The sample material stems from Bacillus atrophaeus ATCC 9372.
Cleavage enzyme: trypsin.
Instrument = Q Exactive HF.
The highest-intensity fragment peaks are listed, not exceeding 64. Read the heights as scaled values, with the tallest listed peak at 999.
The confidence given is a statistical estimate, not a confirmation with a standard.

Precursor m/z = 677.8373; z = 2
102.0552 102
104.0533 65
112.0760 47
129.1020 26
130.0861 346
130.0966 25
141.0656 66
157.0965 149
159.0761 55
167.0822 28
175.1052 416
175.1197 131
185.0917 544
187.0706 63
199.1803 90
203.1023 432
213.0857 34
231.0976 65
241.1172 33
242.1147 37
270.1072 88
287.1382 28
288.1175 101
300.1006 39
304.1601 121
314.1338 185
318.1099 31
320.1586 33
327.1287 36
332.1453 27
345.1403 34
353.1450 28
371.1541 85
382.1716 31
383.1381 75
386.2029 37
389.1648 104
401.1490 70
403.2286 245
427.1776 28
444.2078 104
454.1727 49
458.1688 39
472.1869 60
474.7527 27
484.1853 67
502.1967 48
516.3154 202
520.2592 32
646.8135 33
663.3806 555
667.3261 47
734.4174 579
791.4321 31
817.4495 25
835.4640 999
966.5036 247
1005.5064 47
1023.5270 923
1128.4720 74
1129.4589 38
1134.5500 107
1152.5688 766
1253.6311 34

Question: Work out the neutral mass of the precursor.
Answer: 1353.660 Da = 2 × (m/z − 1.00728).

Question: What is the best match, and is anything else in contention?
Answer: {"TTEGMTAFIVER": "99%"}

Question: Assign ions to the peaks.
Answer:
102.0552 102 imm E
104.0533 65 imm M
112.0760 47 unknown
129.1020 26 unknown
130.0861 346 unknown
130.0966 25 unknown
141.0656 66 unknown
157.0965 149 unknown
159.0761 55 int(EG-28)
167.0822 28 unknown
175.1052 416 a2
175.1197 131 y1
185.0917 544 b2-18
187.0706 63 int(EG)
199.1803 90 unknown
203.1023 432 b2
213.0857 34 int(TE-18)
231.0976 65 int(TE)
241.1172 33 unknown
242.1147 37 unknown
270.1072 88 int(TEG-18)
287.1382 28 unknown
288.1175 101 int(TEG)
300.1006 39 int(EGM-18)
304.1601 121 y2
314.1338 185 b3-18
318.1099 31 int(EGM)
320.1586 33 int(TAF)
327.1287 36 unknown
332.1453 27 b3
345.1403 34 unknown
353.1450 28 unknown
371.1541 85 b4-18
382.1716 31 unknown
383.1381 75 unknown
386.2029 37 y3-17
389.1648 104 b4
401.1490 70 unknown
403.2286 245 y3
427.1776 28 unknown
444.2078 104 unknown
454.1727 49 unknown
458.1688 39 unknown
472.1869 60 unknown
474.7527 27 y8-18^2
484.1853 67 unknown
502.1967 48 b5-18
516.3154 202 y4
520.2592 32 unknown
646.8135 33 unknown
663.3806 555 y5
667.3261 47 unknown
734.4174 579 y6
791.4321 31 unknown
817.4495 25 y7-18
835.4640 999 y7
966.5036 247 y8
1005.5064 47 y9-18
1023.5270 923 y9
1128.4720 74 unknown
1129.4589 38 unknown
1134.5500 107 y10-18
1152.5688 766 y10
1253.6311 34 unknown

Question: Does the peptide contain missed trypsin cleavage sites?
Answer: No missed cleavages.

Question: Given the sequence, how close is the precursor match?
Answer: Using the theoretical m/z of 677.8372, one obtains an error of +0.1 ppm.

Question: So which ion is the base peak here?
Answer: m/z 835.4640 is due to y7, that is, the last 7 residues (TAFIVER), charge 1+.